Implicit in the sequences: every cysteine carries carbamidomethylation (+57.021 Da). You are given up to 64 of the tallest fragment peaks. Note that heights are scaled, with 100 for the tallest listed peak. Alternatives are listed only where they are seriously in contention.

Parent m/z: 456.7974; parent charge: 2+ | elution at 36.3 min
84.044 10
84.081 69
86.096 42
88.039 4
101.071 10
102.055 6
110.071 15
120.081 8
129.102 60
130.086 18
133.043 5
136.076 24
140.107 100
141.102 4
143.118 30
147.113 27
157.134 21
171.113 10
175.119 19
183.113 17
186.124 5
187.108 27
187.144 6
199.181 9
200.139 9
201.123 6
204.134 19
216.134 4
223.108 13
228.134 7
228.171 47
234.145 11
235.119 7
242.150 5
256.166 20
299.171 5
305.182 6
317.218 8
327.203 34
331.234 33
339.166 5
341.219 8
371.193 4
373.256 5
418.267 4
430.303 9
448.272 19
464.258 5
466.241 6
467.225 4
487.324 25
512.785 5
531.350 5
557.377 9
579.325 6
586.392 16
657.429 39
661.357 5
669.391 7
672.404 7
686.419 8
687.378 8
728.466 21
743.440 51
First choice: K[+56.0262]AAVGVK[+56.0262]K 0.90
Calculated mass: 911.5804 Da
Precursor mass error: -0.2 ppm
Intensity explained: 44%
Backbone bonds with an ion: 7 of 7
Protein match: Large ribosomal subunit protein uL4 (RPL4, P36578)
Location: 384-391
Taxon: Homo sapiens
Precursor neutral mass: 911.580 Da
Peak labels: 84.081 [imm K-NH3], 129.102 [y1-H2O], 130.086 [y1-NH3], 147.113 [y1], 157.134 [a1], 228.134 [internal-AVG], 228.171 [a2], 242.150 [b5^2+], 256.166 [b2], 299.171 [internal-AAVG], 327.203 [b3], 331.234 [y2], 341.219 [internal-GVK[+56.0262]], 430.303 [y3], 487.324 [y4], 586.392 [y5], 657.429 [y6], 728.466 [y7]

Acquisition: The study's record names Escherichia coli and Homo sapiens. Sample details: strain: A549; material: cells; treatment: 4% formaldehyde fixation; dose: 1 mM labeling reagent; time: 30 min labeling; medium: Ham's F-12K with 10% FBS. Enzyme: trypsin. Run on Orbitrap Eclipse, fragmented with HCD.